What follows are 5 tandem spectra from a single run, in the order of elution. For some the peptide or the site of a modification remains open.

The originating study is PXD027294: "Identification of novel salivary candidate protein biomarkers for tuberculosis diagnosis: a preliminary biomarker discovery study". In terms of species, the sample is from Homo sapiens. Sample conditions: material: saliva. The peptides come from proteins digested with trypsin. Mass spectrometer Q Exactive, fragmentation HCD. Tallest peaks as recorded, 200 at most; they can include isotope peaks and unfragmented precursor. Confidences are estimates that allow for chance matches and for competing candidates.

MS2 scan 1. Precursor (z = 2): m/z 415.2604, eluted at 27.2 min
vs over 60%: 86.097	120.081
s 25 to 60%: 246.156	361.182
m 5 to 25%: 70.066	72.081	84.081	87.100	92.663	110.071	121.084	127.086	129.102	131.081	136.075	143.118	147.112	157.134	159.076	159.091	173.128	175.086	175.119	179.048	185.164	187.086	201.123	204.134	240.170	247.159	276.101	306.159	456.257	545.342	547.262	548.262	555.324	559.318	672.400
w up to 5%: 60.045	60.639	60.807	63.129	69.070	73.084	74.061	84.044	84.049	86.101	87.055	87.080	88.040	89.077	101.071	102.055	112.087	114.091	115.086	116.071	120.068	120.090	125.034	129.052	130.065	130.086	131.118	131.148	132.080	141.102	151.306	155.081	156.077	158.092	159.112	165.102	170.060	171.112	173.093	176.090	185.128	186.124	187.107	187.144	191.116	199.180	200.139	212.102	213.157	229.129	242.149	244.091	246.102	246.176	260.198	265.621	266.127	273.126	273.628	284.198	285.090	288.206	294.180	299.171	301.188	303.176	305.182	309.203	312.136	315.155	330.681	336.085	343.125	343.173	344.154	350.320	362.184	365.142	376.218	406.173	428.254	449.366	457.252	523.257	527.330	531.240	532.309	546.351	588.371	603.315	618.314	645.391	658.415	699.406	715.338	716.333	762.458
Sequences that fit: {"LAGGLLTGK": "45%"}
Marked peaks: 74.06 imm. T, 84.08 imm. K-NH3, 86.10 imm. L/I, 129.10 y1-H2O, 130.09 y1-NH3, 147.11 y1, 157.13 a2, 185.13 b2, 186.12 y2-H2O, 187.11 y2-NH3, 201.12 y4-NH3^2, 204.13 y2, 242.15 b3, 284.20 int GLL, 299.17 b4, 305.18 y3, 588.37 y6, 645.39 y7, 699.41 y8-NH3

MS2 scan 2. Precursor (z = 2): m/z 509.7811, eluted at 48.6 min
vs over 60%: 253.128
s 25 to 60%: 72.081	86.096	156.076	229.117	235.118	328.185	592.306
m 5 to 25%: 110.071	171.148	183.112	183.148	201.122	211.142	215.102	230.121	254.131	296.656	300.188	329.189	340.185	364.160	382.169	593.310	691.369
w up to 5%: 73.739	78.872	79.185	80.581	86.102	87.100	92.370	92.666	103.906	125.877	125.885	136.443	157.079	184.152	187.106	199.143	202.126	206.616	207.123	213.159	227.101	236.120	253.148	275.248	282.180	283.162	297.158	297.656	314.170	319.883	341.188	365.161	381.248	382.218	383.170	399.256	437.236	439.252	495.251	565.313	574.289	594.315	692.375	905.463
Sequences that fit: {"IDVVPIEPH": "99%"}
Calculated mass: 1017.5495 Da; Share of listed intensity explained: 93%
Marked peaks: 72.08 imm. V, 86.10 imm. L/I, 87.10 imm. L/I iso1, 110.07 imm. H, 156.08 y1, 157.08 y1 iso1, 171.15 int VV-CO, 183.15 int PI-CO, 184.15 int PI-CO iso1, 187.11 int DV-CO, 199.14 int VV, 201.12 a2, 202.13 a2 iso1, 211.14 int PI, 215.10 int DV, 227.10 int EP, 229.12 b2, 230.12 b2 iso1, 235.12 y2-H2O, 236.12 y2-H2O iso1, 253.13 y2, 254.13 y2 iso1, 296.66 y5^2, 297.16 y5^2 iso1, 297.66 y5^2 iso2, 300.19 a3, 314.17 int DVV, 328.19 b3, 329.19 b3 iso1, 340.19 int PIE, 341.19 int PIE iso1, 364.16 y3-H2O, 365.16 y3-H2O iso1, 382.17 y3, 383.17 y3 iso1, 437.24 int PIEP, 439.25 int VPIE, 495.25 y4, 574.29 y5-H2O, 592.31 y5, 593.31 y5 iso1, 594.32 y5 iso2, 691.37 y6, 692.38 y6 iso1, 905.46 y8

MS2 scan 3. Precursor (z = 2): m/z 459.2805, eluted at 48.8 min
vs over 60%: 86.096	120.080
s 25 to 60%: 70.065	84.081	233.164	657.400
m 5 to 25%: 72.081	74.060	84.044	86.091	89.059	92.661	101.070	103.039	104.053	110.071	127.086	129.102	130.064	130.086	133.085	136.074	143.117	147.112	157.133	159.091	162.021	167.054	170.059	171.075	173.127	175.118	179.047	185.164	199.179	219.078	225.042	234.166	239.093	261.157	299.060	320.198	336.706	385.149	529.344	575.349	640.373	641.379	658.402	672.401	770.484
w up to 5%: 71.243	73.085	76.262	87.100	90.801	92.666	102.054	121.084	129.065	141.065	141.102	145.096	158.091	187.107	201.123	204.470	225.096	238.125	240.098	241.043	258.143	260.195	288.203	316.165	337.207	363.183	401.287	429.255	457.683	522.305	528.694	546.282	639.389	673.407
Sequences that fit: {"FIQQLLR": "98%"}
Calculated mass: 916.5494 Da; Share of listed intensity explained: 43%
Marked peaks: 84.04 imm. Q-NH3, 86.10 imm. L/I, 87.10 imm. L/I iso1, 101.07 imm. Q, 120.08 imm. F, 121.08 imm. F iso1, 158.09 y1-NH3, 175.12 y1, 233.16 a2, 234.17 a2 iso1, 261.16 b2, 288.20 y2, 401.29 y3, 529.34 y4, 640.37 y5-NH3, 641.38 y5-NH3 iso1, 657.40 y5, 658.40 y5 iso1, 770.48 y6

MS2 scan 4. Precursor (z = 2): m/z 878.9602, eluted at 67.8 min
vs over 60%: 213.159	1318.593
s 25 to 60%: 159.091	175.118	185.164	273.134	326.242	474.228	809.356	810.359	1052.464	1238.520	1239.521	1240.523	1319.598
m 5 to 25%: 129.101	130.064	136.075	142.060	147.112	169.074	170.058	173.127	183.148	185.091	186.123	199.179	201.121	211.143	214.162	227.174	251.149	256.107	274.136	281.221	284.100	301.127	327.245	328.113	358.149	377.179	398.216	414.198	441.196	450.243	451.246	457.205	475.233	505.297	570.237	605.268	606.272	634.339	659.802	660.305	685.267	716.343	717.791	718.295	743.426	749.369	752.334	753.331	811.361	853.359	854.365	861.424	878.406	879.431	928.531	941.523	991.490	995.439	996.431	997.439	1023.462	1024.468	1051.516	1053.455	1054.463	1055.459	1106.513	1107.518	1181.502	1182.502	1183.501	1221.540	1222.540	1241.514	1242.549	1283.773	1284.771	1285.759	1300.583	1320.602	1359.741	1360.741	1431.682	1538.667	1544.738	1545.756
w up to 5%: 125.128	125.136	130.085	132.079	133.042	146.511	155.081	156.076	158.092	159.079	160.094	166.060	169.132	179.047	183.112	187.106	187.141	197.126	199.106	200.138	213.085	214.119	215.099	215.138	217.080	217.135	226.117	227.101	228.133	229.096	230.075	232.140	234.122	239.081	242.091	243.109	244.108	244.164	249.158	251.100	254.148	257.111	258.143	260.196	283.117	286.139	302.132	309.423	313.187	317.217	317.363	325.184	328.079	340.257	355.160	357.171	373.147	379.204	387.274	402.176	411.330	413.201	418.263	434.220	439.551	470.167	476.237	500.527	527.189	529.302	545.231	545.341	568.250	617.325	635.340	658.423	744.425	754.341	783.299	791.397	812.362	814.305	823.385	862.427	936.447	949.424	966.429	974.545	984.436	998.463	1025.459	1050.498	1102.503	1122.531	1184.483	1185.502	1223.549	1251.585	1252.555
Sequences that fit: {"VILLPDDIEDESTGLK": "99%"}
Calculated mass: 1755.9142 Da; Share of listed intensity explained: 30%
Marked peaks: 129.10 y1-H2O, 130.09 y1-NH3, 147.11 y1, 185.16 a2, 213.16 b2, 214.16 b2 iso1, 260.20 y2, 317.22 y3, 326.24 b3, 327.25 b3 iso1, 328.11 int PDD, 340.26 int ILL, 418.26 y4, 441.20 int LPDD, 505.30 y5, 570.24 int PDDIE, 634.34 y6, 635.34 y6 iso1, 659.80 y12^2, 660.31 y12^2 iso1, 685.27 int PDDIED, 716.34 y13^2, 749.37 y7, 991.49 y9, 1106.51 y10, 1107.52 y10 iso1, 1221.54 y11, 1222.54 y11 iso1, 1223.55 y11 iso2, 1300.58 y12-H2O, 1318.59 y12, 1319.60 y12 iso1, 1320.60 y12 iso2, 1431.68 y13

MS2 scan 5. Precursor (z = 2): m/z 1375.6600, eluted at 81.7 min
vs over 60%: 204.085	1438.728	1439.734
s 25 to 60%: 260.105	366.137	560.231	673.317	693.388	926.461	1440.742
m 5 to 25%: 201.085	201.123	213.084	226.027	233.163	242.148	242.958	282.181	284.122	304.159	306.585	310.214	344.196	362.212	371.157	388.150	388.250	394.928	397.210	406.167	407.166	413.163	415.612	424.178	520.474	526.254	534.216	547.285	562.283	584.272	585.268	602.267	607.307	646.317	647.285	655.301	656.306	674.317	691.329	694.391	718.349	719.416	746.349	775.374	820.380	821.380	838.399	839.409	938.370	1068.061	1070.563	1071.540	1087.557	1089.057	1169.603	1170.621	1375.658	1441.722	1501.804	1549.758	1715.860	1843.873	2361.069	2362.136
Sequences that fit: {"VC[Carbamidomethyl]LPDASYEFQPGDVMFVTGFGALK picked at isotope +2": "90%"}
Calculated mass: 2747.2975 Da; Share of listed intensity explained: 33%
Marked peaks: 242.15 int GAL, 260.11 b2, 284.12 int PDA, 371.16 int PDAS, 388.25 y4, 534.22 int PDASY, 585.27 b5, 647.29 int PGDVMF, 693.39 y7, 694.39 y7 iso1, 1070.56 y10, 1438.73 y14, 1439.73 y14 iso1, 1440.74 y14 iso2, 1549.76 y15-NH3, 2361.07 b21